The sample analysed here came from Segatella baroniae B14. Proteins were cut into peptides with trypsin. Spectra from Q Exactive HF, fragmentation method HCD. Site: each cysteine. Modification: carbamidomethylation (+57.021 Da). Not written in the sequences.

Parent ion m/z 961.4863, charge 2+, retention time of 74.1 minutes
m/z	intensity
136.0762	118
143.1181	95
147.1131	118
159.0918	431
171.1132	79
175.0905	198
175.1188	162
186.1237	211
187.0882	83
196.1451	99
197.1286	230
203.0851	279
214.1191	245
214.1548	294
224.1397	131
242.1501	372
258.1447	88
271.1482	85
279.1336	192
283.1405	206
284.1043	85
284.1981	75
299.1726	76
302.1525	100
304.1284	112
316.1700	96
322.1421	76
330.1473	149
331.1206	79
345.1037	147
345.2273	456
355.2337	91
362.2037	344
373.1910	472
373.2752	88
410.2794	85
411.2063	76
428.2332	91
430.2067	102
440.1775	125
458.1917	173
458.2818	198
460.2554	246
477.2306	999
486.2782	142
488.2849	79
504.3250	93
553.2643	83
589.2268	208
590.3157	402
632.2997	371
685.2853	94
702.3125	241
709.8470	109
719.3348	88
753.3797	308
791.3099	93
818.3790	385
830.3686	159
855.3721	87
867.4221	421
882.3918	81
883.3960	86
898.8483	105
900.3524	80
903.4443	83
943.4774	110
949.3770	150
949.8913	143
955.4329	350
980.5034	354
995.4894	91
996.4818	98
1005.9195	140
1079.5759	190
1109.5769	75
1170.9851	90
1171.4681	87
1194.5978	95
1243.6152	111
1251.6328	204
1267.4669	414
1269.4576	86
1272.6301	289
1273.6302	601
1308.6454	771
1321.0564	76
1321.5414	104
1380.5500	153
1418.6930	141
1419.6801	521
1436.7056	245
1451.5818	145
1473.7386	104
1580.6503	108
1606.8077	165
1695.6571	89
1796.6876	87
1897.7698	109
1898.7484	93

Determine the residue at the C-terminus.
That is lysine (K).

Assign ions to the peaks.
{"y1": 147.1131, "y3": 362.2037, "y4": 477.2306, "y5": 590.3157, "y6": 753.3797, "y7": 867.4221, "y8": 980.5034, "y9": 1079.5759, "y10": 1194.5978, "y11": 1251.6328, "y12": 1308.6454, "y13": 1436.7056, "y15": 1606.8077, "b2": 203.0851, "b3": 316.1700, "b4": 373.1910, "b5": 486.2782, "y2-NH3": 258.1447, "y13-H2O": 1418.6930, "y13-NH3": 1419.6801, "y13-H2O²⁺": 709.8470, "a2": 175.0905, "a5": 458.2818, "int. LGI": 284.1981, "int. GIQ": 299.1726, "int. MLG": 302.1525, "imm(Y)": 136.0762}

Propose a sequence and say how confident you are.
AMLGIQGGDVLNYIN[Deamidated]SQK
Reliability: 98%
Other contenders: nothing close

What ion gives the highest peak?
That's y4 at m/z 477.2306, in other words the last 4 residues (NSQK), charge 1+.

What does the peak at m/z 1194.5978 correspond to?
The ion observed at m/z 1194.5978 is y10. It represents the last 10 residues (DVLNYINSQK), charge 1+.

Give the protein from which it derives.
Probable periplasmic serine endoprotease DegP-like (htrA, D8DWJ3), residues 285 to 302.

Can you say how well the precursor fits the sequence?
The computed m/z is 961.4880; the error is therefore -1.8 ppm.